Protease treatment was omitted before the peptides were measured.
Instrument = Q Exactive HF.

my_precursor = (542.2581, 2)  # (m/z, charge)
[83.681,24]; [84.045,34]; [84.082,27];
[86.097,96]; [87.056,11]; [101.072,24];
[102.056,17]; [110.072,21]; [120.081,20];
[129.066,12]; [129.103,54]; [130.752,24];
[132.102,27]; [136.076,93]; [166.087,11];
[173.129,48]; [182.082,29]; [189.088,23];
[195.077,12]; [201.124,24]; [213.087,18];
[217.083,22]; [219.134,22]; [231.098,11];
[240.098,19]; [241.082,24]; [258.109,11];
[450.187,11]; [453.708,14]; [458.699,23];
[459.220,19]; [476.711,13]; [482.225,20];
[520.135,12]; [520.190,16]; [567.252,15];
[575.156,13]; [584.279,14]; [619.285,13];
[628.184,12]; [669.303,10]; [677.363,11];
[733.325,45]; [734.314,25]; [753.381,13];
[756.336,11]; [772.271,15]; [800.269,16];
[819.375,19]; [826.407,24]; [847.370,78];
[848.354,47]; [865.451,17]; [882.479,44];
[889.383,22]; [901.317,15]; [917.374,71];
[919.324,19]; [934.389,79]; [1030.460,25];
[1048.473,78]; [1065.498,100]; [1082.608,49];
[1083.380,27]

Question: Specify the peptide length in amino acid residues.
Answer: 9 amino acid residues.

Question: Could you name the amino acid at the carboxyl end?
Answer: L/I, that is, leucine or isoleucine.

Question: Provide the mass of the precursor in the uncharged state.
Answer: Computed: 1082.502 Da. Method: (m/z − 1.00728) × 2.

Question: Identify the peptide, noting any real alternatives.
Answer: {"QELEHNNSL": "confident, 99%"}

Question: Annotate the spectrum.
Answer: imm. L/I = 86.097, b7-H2O = 847.370, b7-NH3 = 848.354, b6-H2O = 733.325, imm. E-H2O = 84.045, y1 = 132.102, b6-NH3 = 734.314, a1 = 101.072, y2-H2O = 201.124, b2-NH3 = 241.082, y7 = 826.407, y2 = 219.134, imm. H = 110.072, b4-H2O = 482.225, b2-H2O = 240.098, imm. E = 102.056, y5-NH3 = 567.252, y5 = 584.279, b5-H2O = 619.285, b8++ = 476.711, b2 = 258.109, imm. N = 87.056

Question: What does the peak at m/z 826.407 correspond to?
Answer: m/z 826.407: y7, the last 7 residues (LEHNNSL), charge 1+.

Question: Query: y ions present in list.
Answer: y1, y2, y5 and y7.

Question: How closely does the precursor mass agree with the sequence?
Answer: Calculation gives m/z 542.2569, hence an error of +2.2 ppm.